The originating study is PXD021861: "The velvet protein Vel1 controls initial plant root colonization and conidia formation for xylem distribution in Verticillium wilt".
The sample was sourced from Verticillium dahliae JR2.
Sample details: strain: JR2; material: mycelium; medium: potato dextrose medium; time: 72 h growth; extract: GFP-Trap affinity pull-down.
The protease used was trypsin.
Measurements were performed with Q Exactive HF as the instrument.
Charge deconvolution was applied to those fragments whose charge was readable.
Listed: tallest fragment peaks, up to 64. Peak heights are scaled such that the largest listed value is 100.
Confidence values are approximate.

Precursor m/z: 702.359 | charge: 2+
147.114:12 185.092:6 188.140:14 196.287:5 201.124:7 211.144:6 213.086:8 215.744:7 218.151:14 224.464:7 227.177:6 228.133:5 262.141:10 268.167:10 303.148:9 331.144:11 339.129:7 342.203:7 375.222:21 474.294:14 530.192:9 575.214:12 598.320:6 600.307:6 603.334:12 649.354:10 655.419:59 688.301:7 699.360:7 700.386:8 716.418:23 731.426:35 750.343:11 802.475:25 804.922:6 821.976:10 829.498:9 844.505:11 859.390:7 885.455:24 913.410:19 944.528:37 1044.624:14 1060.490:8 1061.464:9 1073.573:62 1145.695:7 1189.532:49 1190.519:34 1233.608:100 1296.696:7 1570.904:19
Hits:
  [Carbamidomethyl]-IC[Carbamidomethyl]EDILEVLDK | 80%
Interpreted peaks: 147.114: y1; 262.141: y2; 375.222: y3; 474.294: y4; 603.334: y5; 716.418: y6; 829.498: y7; 944.528: y8; 1073.573: y9; 1233.608: y10; 331.144: b2; 575.214: b4; 688.301: b5; 303.148: a2; 342.203: int DIL